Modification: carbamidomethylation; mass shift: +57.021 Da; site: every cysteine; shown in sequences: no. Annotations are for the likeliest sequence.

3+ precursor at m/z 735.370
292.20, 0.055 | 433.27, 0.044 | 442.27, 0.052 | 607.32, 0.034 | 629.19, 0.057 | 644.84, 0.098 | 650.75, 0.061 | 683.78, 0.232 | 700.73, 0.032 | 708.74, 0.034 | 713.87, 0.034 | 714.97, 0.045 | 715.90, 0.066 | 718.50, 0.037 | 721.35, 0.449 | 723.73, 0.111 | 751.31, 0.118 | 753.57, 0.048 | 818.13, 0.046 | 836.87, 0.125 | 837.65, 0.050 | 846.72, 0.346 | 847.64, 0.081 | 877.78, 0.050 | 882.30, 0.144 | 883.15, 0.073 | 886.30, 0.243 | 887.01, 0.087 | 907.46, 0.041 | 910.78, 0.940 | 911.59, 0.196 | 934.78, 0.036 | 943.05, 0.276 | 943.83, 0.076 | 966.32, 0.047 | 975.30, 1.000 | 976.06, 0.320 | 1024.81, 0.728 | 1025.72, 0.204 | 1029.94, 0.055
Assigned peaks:
- 607.32: y5
- 907.46: y7
- 753.57: y12^2
- 818.13: y13^2
- 846.72: y14^2
- 882.30: y15^2
- 910.78: y16^2
- 975.30: y17^2
- 1024.81: y18^2
- 683.78: y18^3
- 442.27: b4
Matches: {"[Carbamyl]-IVEGAGETLERVYHETVMK": 0.85}
Chemical formula: C95H154N26O32S | Monoisotopic mass: 2203.0943 Da | Cleavages seen: 9 of 18 | From protein: Leucine--tRNA ligase (leuS, P36430) | Protein positions: 645-663 | Precursor neutral mass: 2203.088 Da | Order not shown by the fragments: T8-V12, Y13-H14, E15-K19

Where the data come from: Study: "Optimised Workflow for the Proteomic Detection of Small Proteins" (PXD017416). Derived from Bacillus subtilis subsp. subtilis str. 168. Sample details: strain: 168 trp+; material: cells; extract: Lys-C digest; method: LTQ Orbitrap Elite, CID. These are CID spectra. Expect fragment mass errors of up to 0.5 m/z.